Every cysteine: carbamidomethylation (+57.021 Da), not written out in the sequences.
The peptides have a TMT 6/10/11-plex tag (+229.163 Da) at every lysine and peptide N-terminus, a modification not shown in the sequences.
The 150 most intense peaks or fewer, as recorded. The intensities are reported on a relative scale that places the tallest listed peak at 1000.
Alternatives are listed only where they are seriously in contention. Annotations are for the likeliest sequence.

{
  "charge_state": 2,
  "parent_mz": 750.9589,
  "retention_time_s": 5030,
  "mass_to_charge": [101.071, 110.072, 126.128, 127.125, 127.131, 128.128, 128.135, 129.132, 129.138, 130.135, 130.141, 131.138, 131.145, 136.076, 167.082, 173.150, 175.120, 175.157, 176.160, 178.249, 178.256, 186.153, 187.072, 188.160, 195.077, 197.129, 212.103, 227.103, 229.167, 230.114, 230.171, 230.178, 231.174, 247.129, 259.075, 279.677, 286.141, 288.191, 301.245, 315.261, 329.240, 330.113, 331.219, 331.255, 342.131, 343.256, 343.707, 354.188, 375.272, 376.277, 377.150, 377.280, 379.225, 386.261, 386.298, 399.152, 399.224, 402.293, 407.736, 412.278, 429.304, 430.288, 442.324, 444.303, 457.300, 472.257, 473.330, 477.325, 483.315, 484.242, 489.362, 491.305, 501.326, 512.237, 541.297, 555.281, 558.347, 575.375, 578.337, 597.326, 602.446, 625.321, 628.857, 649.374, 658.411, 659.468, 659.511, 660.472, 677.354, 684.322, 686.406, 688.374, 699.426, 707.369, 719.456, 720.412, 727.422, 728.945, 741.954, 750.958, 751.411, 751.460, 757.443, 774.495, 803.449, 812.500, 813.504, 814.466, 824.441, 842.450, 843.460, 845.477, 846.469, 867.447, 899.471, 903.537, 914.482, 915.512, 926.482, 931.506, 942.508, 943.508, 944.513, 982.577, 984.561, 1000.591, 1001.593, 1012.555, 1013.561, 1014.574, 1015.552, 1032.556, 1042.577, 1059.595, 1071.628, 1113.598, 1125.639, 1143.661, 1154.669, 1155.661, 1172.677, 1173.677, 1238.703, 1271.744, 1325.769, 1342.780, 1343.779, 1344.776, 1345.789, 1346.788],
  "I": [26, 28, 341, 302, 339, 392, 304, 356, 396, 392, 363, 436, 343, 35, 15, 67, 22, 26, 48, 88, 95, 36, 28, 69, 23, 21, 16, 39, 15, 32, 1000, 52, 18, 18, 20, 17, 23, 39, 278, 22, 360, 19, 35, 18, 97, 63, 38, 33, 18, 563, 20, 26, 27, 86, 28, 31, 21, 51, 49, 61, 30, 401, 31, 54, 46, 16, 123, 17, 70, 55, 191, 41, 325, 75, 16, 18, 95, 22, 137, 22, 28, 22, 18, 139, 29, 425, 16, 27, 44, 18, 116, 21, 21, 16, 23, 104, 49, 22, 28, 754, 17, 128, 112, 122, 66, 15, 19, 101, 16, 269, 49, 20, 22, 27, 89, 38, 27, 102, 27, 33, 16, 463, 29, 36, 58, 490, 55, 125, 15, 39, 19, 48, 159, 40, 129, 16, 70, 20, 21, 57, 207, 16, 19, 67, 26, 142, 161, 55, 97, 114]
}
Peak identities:
| m/z | ion |
|---|---|
| 376.277 | y1 +K |
| 489.362 | y2 +I |
| 602.446 | y3 +L |
| 659.468 | y4 +G |
| 774.495 | y5 +D |
| 903.537 | y6 +E |
| 1000.591 | y7 +P |
| 1071.628 | y8 +A |
| 1172.677 | y9 +T |
| 329.240 | b1 +V |
| 430.288 | b2 +T |
| 501.326 | b3 +A |
| 727.422 | b5 +PE |
| 842.450 | b6 +D |
| 899.471 | b7 +G |
| 1012.555 | b8 +L |
| 1125.639 | b9 +I |
| 982.577 | y7-H2O |
| 1154.669 | y9-H2O |
| 1155.661 | y9-NH3 |
| 412.278 | b2-H2O |
| 483.315 | b3-H2O |
| 824.441 | b6-H2O |
| 301.245 | a1 |
| 402.293 | a2 |
| 473.330 | a3 |
| 699.426 | a5 |
| 984.561 | a8 |
| 741.954 | precursor-H2O++ |
| 750.958 | precursor++ |
| 227.103 | int. PE |
| 286.141 | int. DGL |
| 342.131 | int. PED |
| 399.152 | int. PEDG |
| 399.224 | int. DGLI |
| 512.237 | int. PEDGL |
| 625.321 | int. PEDGLI |
| 230.171 | whole tag |
| 126.128 | reporter ion |
| 127.125 | reporter ion |
| 127.131 | reporter ion |
| 128.128 | reporter ion |
| 128.135 | reporter ion |
| 129.132 | reporter ion |
| 129.138 | reporter ion |
| 130.135 | reporter ion |
| 130.141 | reporter ion |
| 131.138 | reporter ion |
| 131.145 | reporter ion |
| 231.174 | whole tag M+1 |
| 377.280 | y1 M+1 |
| 660.472 | y4 M+1 |
| 751.460 | precursor++ M+1 |
| 843.460 | b6 M+1 |
| 1001.593 | y7 M+1 |
| 1013.561 | b8 M+1 |
| 1173.677 | y9 M+1 |
Peptide candidates:
#1 VTAPEDGLIK (prob. 99%)
Modifications: only the fixed ones | Calculated monoisotopic mass: 1499.8965 Da | Bond coverage: 9 of 9 | From protein: Efflux transporter, RND family, MFP subunit (Dhaf_4678, B8FXS4) | Residues: 250-259 | Taxon: Desulfitobacterium hafniense | Observed mass: 1499.903 Da
Likely also present: TLNQAGEVITQM(+15.99)AASDK/3 at m/z 751.07, with b2 444.303, y2 491.305, b3 558.347, y3 578.337, y4 649.374, b4 686.406, y5 720.412, b5 757.443, b6 814.466, y6 867.447, b7 943.508, b8 1042.577

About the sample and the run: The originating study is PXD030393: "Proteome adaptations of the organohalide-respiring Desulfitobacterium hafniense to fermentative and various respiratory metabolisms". The sample was prepared from Desulfitobacterium hafniense DCB-2. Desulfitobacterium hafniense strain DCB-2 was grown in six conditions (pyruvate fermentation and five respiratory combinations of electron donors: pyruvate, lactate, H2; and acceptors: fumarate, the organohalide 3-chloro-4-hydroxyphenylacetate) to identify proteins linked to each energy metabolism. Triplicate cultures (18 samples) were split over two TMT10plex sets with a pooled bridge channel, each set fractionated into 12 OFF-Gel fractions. Conditions of this sample: strain: DCB-2; material: cells; extract: OFF-Gel peptide fraction; fraction: 02. Protease for the digest: trypsin. Note that the data were acquired on Orbitrap Fusion Lumos with HCD fragmentation.